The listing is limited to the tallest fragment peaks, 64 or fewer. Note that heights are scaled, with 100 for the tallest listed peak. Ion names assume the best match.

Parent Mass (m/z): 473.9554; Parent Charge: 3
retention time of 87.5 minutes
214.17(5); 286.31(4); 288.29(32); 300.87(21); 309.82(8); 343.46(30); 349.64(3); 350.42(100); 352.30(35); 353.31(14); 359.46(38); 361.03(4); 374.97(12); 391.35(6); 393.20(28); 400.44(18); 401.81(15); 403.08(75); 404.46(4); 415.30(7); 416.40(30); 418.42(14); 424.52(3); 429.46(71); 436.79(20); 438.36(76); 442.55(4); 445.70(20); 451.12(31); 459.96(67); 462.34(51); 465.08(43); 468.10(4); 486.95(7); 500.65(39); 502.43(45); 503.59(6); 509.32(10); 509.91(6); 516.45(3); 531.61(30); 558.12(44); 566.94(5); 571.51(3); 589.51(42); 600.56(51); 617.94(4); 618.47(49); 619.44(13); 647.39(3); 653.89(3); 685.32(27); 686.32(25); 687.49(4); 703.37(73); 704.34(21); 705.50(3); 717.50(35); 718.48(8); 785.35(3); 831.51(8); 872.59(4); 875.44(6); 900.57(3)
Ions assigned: 288.29 [y2 +LR], 403.08 [y3 +D], 502.43 [y4 +V], 589.51 [y5 +S], 703.37 [y6 +N], 352.30 [y6^2], 401.81 [y7^2 +V], 445.70 [y8^2 +S], 418.42 [b1 +[TMTpro]-I], 531.61 [b2 +I], 618.47 [b3 +S], 309.82 [b3^2], 717.50 [b4 +V], 831.51 [b5 +N], 416.40 [b5^2], 459.96 [b6^2 +S], 509.32 [b7^2 +V], 566.94 [b8^2 +D], 900.57 [b6-18], 451.12 [b6-18^2], 500.65 [b7-18^2], 558.12 [b8-18^2], 619.44 [b3+i], 704.34 [y6+i], 718.48 [b4+i]
What it could be: {"[TMTpro]-IISVNSVDLR": "secure, 99%"}
PTMs: a TMTpro tag on the N-terminus; Molecular formula: C56[13C]7H111N15[15N]2O19; Cleavages seen: 8 of 9; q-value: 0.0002; Source protein: Disks large homolog 1 (Dlg1, Q811D0); Taxon: Mus musculus; Neutral mass: 1418.844 Da; Residues whose order the peaks leave open: L9-R10

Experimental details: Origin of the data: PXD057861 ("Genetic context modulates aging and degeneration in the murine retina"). The sample is from Mus musculus. Experimental condition: material: retina; mixed conditions: nine mouse strains at 4, 12 and 18 months, both sexes, plus pooled carrier channel. Enzyme: trypsin. Precursors were fragmented using CID; instrument: Orbitrap Eclipse. MS2 resolution: low (0.5 m/z tolerance).